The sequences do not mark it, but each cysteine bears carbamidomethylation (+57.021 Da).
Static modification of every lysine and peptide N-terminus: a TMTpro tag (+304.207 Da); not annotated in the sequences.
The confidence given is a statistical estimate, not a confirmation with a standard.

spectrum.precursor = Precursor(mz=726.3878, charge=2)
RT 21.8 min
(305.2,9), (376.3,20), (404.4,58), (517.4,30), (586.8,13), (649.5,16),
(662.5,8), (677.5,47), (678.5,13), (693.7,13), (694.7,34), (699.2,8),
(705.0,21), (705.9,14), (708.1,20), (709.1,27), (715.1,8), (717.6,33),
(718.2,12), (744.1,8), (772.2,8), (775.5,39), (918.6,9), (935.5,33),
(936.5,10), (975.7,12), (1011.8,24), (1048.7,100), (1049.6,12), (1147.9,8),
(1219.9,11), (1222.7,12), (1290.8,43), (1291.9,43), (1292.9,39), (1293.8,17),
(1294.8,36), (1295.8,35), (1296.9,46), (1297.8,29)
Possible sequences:
* VLCPSNSSQR | 99%
Mods: only the fixed ones
Chemical formula: C53[13C]7H103N17[15N]2O20S
Monoisotopic mass: 1450.7523 Da
Precursor mass error: +6.0 ppm
Matched intensity: 42%
Backbone bonds with an ion: 4 of 9
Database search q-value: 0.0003
Source protein: Aurora kinase A (AURKA, O14965)
Taxon: Homo sapiens
Measured neutral mass: 1450.761 Da
Peak labels: {"775.5": "y7+", "935.5": "y8+", "1048.7": "y9+", "404.4": "b1+", "517.4": "b2+", "677.5": "b3+", "975.7": "b6+", "376.3": "a1+", "649.5": "a3+", "717.6": "precursor-H2O++", "936.5": "y8+ M+1", "1049.6": "y9+ M+1"}

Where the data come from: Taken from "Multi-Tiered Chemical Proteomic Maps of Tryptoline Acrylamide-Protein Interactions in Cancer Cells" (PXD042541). Taxonomy: Homo sapiens. The sample was digested using trypsin. Note that fragmentation was by CID. Expect fragment mass errors of up to 0.5 m/z.